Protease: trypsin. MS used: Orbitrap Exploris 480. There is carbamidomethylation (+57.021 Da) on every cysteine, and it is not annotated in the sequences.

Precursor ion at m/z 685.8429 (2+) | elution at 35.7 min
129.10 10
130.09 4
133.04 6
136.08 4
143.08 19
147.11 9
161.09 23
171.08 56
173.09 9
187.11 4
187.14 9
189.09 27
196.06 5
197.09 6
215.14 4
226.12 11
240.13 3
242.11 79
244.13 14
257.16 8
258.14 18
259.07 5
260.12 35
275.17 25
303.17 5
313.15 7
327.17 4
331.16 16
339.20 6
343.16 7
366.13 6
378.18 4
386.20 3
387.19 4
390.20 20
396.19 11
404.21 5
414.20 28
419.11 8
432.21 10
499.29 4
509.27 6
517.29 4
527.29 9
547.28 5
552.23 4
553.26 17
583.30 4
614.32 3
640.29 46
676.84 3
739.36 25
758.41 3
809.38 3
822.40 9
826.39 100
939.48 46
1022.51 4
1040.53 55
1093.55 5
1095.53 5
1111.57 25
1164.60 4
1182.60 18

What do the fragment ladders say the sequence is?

Precursor (2+) at m/z 685.8429: neutral mass 1369.671 Da.

y ladder (C-terminus first), start = water + proton (19.018):
y1 147.11: +128.09 = K
y2 275.17: +128.06 = Q
y3 390.20: +115.03 = D
y4 553.26: +163.06 = Y
y5 640.29: +87.03 = S
y6 739.36: +99.07 = V
y7 826.39: +87.03 = S
y8 939.48: +113.09 = L/I
y9 1040.53: +101.05 = T
y10 1111.57: +71.04 = A
y11 1182.60: +71.03 = A
Spacing between the final y ion and MH+: 188.08 = tentatively G + M, or S + T, order unknown

The b ladder begins at 1.007 (a proton) and is read from the N-terminus:
b2 189.09: +188.08 = tentatively S + T, order unknown
b3 260.12: +71.03 = A
b4 331.16: +71.04 = A
b5 432.21: +101.05 = T

Combined: <gap 188.08>AATLSVSYDQK. These steps give only the mass of each gap. Each L may be isoleucine.

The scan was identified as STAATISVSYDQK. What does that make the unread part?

ST accounts for the 188.08 gap (calc. 188.080).
Peptide mass: 1369.673 Da (calculated).

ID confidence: 0.99
What each peak is:
* 147.11 = y1
* 275.17 = y2
* 390.20 = y3
* 553.26 = y4
* 640.29 = y5
* 739.36 = y6
* 826.39 = y7
* 939.48 = y8
* 1040.53 = y9
* 1111.57 = y10
* 1182.60 = y11
* 189.09 = b2
* 260.12 = b3
* 331.16 = b4
* 432.21 = b5
* 129.10 = y1-H2O
* 130.09 = y1-NH3
* 257.16 = y2-H2O
* 258.14 = y2-NH3
* 1022.51 = y9-H2O
* 1093.55 = y10-H2O
* 547.28 = y10-H2O++
* 1164.60 = y11-H2O
* 171.08 = b2-H2O
* 242.11 = b3-H2O
* 313.15 = b4-H2O
* 414.20 = b5-H2O
* 527.29 = b6-H2O
* 614.32 = b7-H2O
* 161.09 = a2
* 303.17 = a4
* 404.21 = a5
* 676.84 = parent-H2O++
* 143.08 = int. AA
* 173.09 = int. TA
* 187.11 = int. SV
* 187.14 = int. TI-CO
* 215.14 = int. TI
* 226.12 = int. TAA-H2O
* 244.13 = int. TAA
* 366.13 = int. SYD
* 136.08 = immonium Y